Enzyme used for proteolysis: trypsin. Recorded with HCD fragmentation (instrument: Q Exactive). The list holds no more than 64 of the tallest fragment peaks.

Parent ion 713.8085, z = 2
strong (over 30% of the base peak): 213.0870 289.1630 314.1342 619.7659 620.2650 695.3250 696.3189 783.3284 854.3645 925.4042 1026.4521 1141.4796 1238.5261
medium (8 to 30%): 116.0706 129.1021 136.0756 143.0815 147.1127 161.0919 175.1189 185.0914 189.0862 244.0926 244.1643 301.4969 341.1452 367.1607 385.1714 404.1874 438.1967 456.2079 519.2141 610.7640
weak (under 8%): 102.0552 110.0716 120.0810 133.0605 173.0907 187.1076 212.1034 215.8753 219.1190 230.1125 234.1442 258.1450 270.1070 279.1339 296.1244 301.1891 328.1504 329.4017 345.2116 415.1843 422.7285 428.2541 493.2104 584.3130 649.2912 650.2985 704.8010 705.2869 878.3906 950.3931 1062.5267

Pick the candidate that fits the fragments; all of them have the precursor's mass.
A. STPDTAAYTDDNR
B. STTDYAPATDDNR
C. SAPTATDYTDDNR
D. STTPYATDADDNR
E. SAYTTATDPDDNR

STPDTAAYTDDNR, option A. In terms of matched b and y ions, the counts are 13 for A, 8 for B, 6 for C, 8 for D and 5 for E.

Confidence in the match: almost certain
Fragment assignments:
136.0756: imm Y
143.0815: int(AA)
161.0919: a2
173.0907: int(TA)
175.1189: y1
185.0914: int(PD-CO)
189.0862: b2
213.0870: int(PD)
258.1450: a3
289.1630: y2
296.1244: int(TPD-H2O)
314.1342: int(TPD)
385.1714: int(PDTA)
404.1874: y3
415.1843: int(TPDT)
456.2079: int(PDTAA)
519.2141: y4
610.7640: y11-H2O++
619.7659: y11++
620.2650: y5
704.8010: parent-H2O++
705.2869: parent-NH3++
783.3284: y6
854.3645: y7
925.4042: y8
1026.4521: y9
1141.4796: y10
1238.5261: y11